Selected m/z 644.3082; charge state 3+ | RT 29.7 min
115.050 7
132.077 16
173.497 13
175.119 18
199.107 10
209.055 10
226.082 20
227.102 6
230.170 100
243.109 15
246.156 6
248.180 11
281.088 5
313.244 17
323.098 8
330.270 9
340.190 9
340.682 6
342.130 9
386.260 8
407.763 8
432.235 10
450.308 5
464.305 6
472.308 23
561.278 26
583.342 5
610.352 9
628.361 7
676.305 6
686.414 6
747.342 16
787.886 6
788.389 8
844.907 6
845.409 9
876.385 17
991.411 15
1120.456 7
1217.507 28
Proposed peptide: NQNK[+229.1629]PEDEADEWAR 99%
Mods: a TMT 6/10/11-plex tag on K4
Formula: C78[13C]4H124N23[15N]O30
Calculated monoisotopic mass: 1929.9020 Da
Bond coverage: 12 of 13
Neutral mass: 1929.903 Da
Order not shown by the fragments: N1-Q2
Assignments: 175.119 [y1]; 226.082 [b2-NH3]; 230.170 [tag ion]; 243.109 [b2]; 246.156 [y2]; 342.130 [PED internal]; 432.235 [y3]; 561.278 [y4]; 676.305 [y5]; 747.342 [y6]; 787.886 [y11(2+)]; 788.389 [y11(2+) 13C]; 844.907 [y12(2+)]; 845.409 [y12(2+) 13C]; 876.385 [y7]; 991.411 [y8]; 1120.456 [y9]; 1217.507 [y10]

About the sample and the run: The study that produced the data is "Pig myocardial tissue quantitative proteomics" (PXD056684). Taxonomy: Sus scrofa domesticus. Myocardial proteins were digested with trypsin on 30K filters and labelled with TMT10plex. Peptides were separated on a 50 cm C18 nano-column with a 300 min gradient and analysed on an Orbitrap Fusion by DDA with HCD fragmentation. Sample conditions: strain: Large White; material: myocardial tissue. Peptides were produced with trypsin as the protease. MS/MS on Orbitrap Fusion, fragmentation by HCD.